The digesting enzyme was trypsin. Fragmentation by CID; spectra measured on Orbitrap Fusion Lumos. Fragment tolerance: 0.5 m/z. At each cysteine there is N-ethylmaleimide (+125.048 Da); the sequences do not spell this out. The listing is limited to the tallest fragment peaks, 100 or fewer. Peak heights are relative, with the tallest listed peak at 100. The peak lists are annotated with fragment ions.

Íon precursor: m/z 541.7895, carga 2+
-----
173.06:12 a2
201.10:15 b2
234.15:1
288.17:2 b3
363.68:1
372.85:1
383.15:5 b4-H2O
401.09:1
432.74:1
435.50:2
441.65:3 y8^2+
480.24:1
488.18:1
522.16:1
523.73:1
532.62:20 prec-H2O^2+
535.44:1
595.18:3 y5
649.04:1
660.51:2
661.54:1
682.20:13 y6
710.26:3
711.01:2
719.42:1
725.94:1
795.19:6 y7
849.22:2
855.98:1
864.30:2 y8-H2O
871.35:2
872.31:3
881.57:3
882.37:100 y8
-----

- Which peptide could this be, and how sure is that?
  TVSLSDFVSK (very strong, 99%)

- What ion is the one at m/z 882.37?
  The identity of the m/z 882.37 peak is y8: the last 8 residues (SLSDFVSK), charge 1+.

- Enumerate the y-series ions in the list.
  y5, y6, y7 and y8.

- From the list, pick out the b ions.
  b2 and b3.

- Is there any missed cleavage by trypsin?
  None were missed.